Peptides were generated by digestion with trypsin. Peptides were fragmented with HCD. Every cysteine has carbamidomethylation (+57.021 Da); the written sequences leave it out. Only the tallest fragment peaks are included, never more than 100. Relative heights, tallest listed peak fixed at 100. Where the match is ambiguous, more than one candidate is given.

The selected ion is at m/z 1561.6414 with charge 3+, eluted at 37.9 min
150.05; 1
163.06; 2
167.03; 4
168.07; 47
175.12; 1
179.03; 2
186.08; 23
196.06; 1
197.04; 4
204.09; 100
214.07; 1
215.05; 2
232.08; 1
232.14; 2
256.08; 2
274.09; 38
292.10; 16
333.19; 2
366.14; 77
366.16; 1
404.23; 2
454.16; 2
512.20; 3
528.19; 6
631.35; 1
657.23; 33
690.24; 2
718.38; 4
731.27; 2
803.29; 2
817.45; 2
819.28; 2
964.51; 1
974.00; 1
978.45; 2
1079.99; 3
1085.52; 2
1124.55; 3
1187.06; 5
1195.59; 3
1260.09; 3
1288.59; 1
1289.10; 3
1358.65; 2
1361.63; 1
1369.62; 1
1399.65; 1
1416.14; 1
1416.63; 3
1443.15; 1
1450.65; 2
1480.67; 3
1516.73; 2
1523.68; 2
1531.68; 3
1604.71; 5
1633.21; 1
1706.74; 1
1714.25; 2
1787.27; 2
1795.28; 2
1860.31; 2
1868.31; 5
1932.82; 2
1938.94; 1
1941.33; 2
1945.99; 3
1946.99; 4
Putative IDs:
* ITPNNN[+2512.8832]GTYACFVSNLATGR	0.90
Modified residues: an N-glycan of composition HexNAc4Hex6Fuc1NeuAc2 on N6
Formula: C188H300N34O101S
Precursor error: -1.7 ppm
Observed mass: 4681.902 Da
What each peak is: 168.07 HexNAc-2H2O | 175.12 y1+ | 186.08 HexNAc-H2O | 204.09 HexNAc | 232.14 y2+ | 274.09 NeuAc-H2O | 292.10 NeuAc | 333.19 y3+ | 366.14 HexHexNAc | 404.23 y4+ | 512.20 HexHexNAcFuc | 528.19 Hex2HexNAc | 631.35 y6+ | 657.23 HexHexNAcNeuAc | 718.38 y7+ | 817.45 y8+ | 964.51 y9+ | 978.45 y18++ | 1085.52 Y0++ | 1124.55 y10+ | 1187.06 Y1++ | 1195.59 y11+ | 1260.09 Y1+Fuc++ | 1288.59 Y2++ | 1289.10 Y2++ isotope | 1358.65 y12+ | 1361.63 Y2+Fuc++ | 1369.62 Y3++ | 1450.65 Y4++ | 1516.73 y14+ | 1531.68 Y5++